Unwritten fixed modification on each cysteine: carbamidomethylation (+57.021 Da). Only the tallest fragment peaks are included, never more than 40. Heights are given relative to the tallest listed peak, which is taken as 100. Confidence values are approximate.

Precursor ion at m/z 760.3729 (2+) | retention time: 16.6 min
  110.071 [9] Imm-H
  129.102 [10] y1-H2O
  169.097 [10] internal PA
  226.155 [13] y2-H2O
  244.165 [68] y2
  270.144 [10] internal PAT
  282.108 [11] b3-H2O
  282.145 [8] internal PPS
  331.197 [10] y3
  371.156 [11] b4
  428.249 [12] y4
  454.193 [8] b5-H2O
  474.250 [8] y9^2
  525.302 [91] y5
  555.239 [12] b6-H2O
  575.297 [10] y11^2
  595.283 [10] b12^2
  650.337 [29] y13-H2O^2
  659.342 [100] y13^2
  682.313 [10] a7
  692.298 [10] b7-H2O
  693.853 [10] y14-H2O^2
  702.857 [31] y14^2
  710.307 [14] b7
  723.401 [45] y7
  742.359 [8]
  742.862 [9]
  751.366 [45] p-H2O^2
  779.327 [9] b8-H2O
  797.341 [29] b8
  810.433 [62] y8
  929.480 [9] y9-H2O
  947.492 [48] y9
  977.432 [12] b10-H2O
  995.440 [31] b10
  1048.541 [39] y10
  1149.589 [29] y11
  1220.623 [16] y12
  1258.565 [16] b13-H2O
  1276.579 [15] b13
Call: DSPATTHSPTPPSPK
Match probability: 99%
PTMs: none | Chemical formula: C65H102N18O24 | Monoisotopic mass: 1518.7314 Da | Error: -0.1 ppm | Intensity explained: 98% | Cleavages seen: 12 of 14 | Taxon: Homo sapiens | Neutral mass: 1518.731 Da

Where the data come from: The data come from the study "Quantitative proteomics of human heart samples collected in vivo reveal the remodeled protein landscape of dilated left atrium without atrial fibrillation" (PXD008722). The sample comes from Homo sapiens. Digest: trypsin. The fragmentation method was HCD, and the measurements were made on Q Exactive.